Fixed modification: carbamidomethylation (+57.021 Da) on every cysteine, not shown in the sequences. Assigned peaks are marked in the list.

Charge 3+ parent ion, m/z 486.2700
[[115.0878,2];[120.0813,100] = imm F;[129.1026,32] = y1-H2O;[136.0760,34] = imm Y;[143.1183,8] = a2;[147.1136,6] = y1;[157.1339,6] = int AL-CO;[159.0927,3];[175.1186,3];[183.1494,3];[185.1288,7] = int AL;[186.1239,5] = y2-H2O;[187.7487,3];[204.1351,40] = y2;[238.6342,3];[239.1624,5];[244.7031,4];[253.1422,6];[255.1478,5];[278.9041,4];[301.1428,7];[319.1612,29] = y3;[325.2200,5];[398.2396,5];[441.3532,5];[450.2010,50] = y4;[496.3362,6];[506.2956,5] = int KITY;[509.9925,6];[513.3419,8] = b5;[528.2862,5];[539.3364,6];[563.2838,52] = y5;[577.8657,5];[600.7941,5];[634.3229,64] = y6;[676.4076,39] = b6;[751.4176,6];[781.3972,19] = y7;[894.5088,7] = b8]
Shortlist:
1. GLKITYFALMDGK (high)
Mods: none
Monoisotopic mass: 1455.7796 Da
Error: +5.9 ppm
Cleavages seen: 8 of 12
From protein: DnaJ homolog subfamily C member 14 (DNAJC14, Q6Y2X3)
Species: Homo sapiens
Order not fixed by the main ion series: G1-T5

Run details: The sample was sourced from Homo sapiens. Fragmentation by HCD.